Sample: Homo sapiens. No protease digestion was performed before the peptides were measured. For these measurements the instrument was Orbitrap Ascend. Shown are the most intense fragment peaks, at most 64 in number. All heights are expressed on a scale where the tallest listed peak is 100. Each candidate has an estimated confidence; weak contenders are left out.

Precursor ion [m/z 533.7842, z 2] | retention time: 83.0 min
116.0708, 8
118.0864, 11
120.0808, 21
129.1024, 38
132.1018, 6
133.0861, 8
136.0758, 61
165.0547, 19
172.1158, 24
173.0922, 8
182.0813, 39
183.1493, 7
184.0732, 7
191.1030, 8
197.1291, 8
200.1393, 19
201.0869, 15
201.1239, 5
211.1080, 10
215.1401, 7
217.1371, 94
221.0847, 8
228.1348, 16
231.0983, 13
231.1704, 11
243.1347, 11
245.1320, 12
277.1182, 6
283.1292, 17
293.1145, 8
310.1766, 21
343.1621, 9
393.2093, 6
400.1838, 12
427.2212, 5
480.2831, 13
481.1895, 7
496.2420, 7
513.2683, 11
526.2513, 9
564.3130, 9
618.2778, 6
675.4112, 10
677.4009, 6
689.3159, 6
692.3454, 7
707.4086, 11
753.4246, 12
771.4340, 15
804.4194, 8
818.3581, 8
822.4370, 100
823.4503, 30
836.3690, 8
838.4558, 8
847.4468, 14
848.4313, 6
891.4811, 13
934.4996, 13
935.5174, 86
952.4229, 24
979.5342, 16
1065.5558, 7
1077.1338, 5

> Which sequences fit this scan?
MLDNLGLKY
Confidence in the match: 0.99

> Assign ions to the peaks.
y1 +Y 182.08
y2 +K 310.18
y4 +GL 480.28
y6 +NL 707.41
y7 +D 822.44
y8 +L 935.52
b2 +ML 245.13
y7-H2O 804.42
a2 217.14
internal-NL-CO 200.14
internal-NL 228.13
internal-LDN 343.16
internal-DNLG 400.18
imm. Y 136.08

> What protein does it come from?
Histamine N-methyltransferase (HNMT, P50135), residues 207 to 215.